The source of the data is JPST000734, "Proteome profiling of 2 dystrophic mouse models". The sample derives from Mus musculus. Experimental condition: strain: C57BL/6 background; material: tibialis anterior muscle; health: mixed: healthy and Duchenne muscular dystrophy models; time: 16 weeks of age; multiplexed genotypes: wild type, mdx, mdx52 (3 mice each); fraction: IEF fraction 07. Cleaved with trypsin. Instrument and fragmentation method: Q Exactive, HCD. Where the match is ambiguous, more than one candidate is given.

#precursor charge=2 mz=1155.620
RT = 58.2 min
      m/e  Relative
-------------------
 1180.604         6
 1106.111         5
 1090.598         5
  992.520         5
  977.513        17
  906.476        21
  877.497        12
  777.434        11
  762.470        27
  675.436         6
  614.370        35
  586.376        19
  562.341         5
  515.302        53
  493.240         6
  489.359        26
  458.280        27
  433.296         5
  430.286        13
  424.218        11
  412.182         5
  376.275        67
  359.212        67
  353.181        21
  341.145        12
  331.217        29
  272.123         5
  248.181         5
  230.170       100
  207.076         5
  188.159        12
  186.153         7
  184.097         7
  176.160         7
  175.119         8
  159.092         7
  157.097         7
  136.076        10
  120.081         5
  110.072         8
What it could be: {"[+229.1629]-EVGVYEALK[+100.0160]DDSWLK[+229.1629]": "strong"}
Modified residues: a TMT 6/10/11-plex tag on the N-terminus, succinylation on K9 and a TMT 6/10/11-plex tag on K15
Intensity explained: 80%
Bond coverage: 14 of 14
Protein: Malate dehydrogenase, cytoplasmic (Mdh1, P14152)
Protein positions: 206-220
Observed mass: 2309.225 Da
Stretches of unproven order: none
Peak assignments: y1 (376.28); y2 (489.36); y3 (675.44); y4 (762.47); y5 (877.50); y6 (992.52); b1 (359.21); b2 (458.28); b3 (515.30); b4 (614.37); b5 (777.43); b6 (906.48); b7 (977.51); b8 (1090.60); a1 (331.22); a2 (430.29); a4 (586.38); int. VG (157.10); Imm-Y (136.08); Imm-W (159.09); tag ion (230.17)